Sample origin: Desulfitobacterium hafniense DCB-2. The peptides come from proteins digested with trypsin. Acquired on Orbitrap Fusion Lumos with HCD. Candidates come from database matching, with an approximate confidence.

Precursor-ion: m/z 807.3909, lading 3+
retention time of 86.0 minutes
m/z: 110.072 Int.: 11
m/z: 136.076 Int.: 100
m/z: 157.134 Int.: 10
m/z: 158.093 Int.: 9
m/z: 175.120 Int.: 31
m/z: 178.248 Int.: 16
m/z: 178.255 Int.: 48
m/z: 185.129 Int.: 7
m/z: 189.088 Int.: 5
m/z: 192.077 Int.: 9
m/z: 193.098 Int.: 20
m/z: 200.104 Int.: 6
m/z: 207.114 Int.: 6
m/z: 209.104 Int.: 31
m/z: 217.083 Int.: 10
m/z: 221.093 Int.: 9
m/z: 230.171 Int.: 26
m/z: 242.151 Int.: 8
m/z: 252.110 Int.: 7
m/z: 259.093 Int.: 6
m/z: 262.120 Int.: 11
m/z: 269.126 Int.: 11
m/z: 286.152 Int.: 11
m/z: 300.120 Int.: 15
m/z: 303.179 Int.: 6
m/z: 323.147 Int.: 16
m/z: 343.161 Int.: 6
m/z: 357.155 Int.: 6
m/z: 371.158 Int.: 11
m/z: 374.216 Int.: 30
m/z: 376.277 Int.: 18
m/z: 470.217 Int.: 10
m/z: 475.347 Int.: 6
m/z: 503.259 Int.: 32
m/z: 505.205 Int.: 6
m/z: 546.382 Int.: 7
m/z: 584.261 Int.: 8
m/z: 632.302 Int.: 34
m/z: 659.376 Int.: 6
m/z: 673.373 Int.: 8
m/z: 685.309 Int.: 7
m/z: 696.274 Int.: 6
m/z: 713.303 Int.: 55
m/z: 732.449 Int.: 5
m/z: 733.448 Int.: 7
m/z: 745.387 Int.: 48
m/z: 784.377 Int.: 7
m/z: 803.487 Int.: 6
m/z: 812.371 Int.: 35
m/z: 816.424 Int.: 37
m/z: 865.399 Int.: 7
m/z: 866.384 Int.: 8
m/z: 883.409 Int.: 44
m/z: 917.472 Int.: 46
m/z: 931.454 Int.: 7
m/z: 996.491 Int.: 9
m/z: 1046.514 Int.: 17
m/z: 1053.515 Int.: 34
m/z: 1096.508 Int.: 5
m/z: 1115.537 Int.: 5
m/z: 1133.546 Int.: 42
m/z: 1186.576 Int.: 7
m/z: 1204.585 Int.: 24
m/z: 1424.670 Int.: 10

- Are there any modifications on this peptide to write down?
  Modifications to report: none.

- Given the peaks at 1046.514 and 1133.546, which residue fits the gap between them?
  That is a gap of 87.032, so it matches serine (S) (residue mass 87.032).

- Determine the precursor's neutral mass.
  It comes to 2419.151 Da, via (m/z − 1.00728) × 3.

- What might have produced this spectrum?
    AHNFNEVALGYASETAIEEAQR - very high, 99%

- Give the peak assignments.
  y1 = 175.120, y2 = 303.179, y3 = 374.216, y4 = 503.259, y5 = 632.302, y6 = 745.387, y7 = 816.424, y8 = 917.472, y9 = 1046.514, y10 = 1133.546, y11 = 1204.585, y13 = 1424.670, b2 = 209.104, b3 = 323.147, b4 = 470.217, b5 = 584.261, b6 = 713.303, b6(2+) = 357.155, b7 = 812.371, b8 = 883.409, b9 = 996.491, b10 = 1053.515, y1-17 = 158.093, y2-17 = 286.152, y10-18 = 1115.537, y11-18 = 1186.576, b6-17 = 696.274, b8-18 = 865.399, b8-17 = 866.384, a6 = 685.309, a7 = 784.377, internal AL-28 = 157.134, internal AL = 185.129, internal SE-28 = 189.088, internal GY-28 = 193.098, internal AQ = 200.104, internal SE = 217.083, internal GY = 221.093, internal ALG = 242.151, internal HN = 252.110, internal EE = 259.093, internal NF = 262.120, internal NEV = 343.161, internal NFNE = 505.205, imm. H = 110.072, imm. Y = 136.076

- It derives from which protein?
  Glutamate synthase (NADPH), homotetrameric (Dhaf_3501, B8FQ58), residues 19 to 40.

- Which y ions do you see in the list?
  y1, y2, y3, y4, y5, y6, y7, y8, y9, y10, y11 and y13.

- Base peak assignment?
  It is imm. Y at m/z 136.076: the immonium ion of tyrosine.

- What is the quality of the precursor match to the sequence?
  Referenced to the computed m/z of 807.3874, the error is +4.3 ppm.